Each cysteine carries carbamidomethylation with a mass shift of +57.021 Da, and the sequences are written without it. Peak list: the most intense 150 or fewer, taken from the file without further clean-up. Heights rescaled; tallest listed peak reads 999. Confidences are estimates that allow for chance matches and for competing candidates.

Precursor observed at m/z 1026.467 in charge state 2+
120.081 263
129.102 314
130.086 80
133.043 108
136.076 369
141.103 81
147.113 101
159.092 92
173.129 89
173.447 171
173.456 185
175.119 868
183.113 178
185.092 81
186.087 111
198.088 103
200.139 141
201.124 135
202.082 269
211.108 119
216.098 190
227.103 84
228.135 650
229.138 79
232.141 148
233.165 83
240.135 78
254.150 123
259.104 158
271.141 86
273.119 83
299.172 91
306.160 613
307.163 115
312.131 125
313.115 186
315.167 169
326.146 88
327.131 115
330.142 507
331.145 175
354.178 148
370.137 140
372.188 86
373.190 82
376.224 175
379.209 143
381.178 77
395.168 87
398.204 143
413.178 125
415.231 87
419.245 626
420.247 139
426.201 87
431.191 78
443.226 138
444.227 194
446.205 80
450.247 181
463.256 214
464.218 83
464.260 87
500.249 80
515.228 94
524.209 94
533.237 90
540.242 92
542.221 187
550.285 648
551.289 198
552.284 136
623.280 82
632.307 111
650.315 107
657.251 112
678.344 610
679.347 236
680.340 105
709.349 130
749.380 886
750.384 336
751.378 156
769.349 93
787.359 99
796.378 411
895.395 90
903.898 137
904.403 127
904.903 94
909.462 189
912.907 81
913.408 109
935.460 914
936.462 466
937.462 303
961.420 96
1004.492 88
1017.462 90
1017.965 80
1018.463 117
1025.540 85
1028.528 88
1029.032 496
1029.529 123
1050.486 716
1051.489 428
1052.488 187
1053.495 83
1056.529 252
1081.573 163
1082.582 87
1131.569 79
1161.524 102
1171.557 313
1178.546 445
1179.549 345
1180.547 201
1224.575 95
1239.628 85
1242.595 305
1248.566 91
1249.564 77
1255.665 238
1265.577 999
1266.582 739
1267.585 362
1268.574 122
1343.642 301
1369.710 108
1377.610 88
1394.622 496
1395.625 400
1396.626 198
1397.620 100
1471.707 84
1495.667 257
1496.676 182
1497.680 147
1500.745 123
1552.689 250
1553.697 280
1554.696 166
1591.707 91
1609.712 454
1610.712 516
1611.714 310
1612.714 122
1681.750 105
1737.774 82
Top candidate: INSGAGGTESQDWAQMLMR
Probability: 99%
Modifications: none
Molecular formula: C84H134N26O30S2
Cleavages seen: 17 of 18
Observed mass: 2050.919 Da
Residues the ladder does not order: I1-N2
Annotation: 159.09 W immonium, 175.12 y1, 186.09 internal GAG, 198.09 internal SQ-H2O, 200.14 a2, 202.08 internal NS, 211.11 b2-NH3, 216.10 internal SQ, 228.14 b2, 229.14 b2 isotope, 259.10 internal NSG, 273.12 internal SGAG, 306.16 y2, 307.16 y2 isotope, 315.17 b3, 330.14 internal NSGA, 331.15 internal AQM, 354.18 b4-H2O, 372.19 b4, 373.19 internal QML, 415.23 a5, 419.25 y3, 420.25 y3 isotope, 426.20 b5-NH3, 443.23 b5, 444.23 internal AQML, 500.25 b6, 540.24 b7-NH3, 550.29 y4, 551.29 y4 isotope, 678.34 y5, 679.35 y5 isotope, 749.38 y6, 750.38 y6 isotope, 769.35 b9-H2O, 787.36 b9, 903.90 y17-H2O 2+, 904.40 y17-H2O 2+ isotope, 904.90 y17-H2O 2+ 2nd isotope, 912.91 y17 2+, 913.41 y17 2+ isotope, 935.46 y7, 936.46 y7 isotope, 937.46 y7 2nd isotope, 961.42 y18-NH3 2+, 1017.46 precursor-H2O 2+, 1017.97 precursor-H2O 2+ isotope, 1018.46 precursor-H2O 2+ 2nd isotope, 1050.49 y8, 1051.49 y8 isotope, 1052.49 y8 2nd isotope, 1053.50 y8 3rd isotope, 1161.52 y9-NH3, 1178.55 y9, 1179.55 y9 isotope, 1180.55 y9 2nd isotope, 1265.58 y10, 1266.58 y10 isotope, 1267.59 y10 2nd isotope, 1394.62 y11, 1395.63 y11 isotope, 1396.63 y11 2nd isotope, 1397.62 y11 3rd isotope, 1495.67 y12, 1496.68 y12 isotope, 1497.68 y12 2nd isotope, 1552.69 y13, 1553.70 y13 isotope, 1554.70 y13 2nd isotope, 1591.71 y14-H2O, 1609.71 y14, 1610.71 y14 isotope, 1611.71 y14 2nd isotope, 1612.71 y14 3rd isotope, 1737.77 y16

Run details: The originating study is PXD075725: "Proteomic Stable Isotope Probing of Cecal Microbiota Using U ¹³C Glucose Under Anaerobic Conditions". Sample details: organism: mouse cecal microbiota; treatment: 100% U-13C glucose labelling; medium: deoxygenated M9 medium with 0.3 g/L sodium thioglycolate; setting: anaerobic incubation. Protease used: trypsin. Fragmentation: HCD; instrument: Orbitrap Fusion Lumos.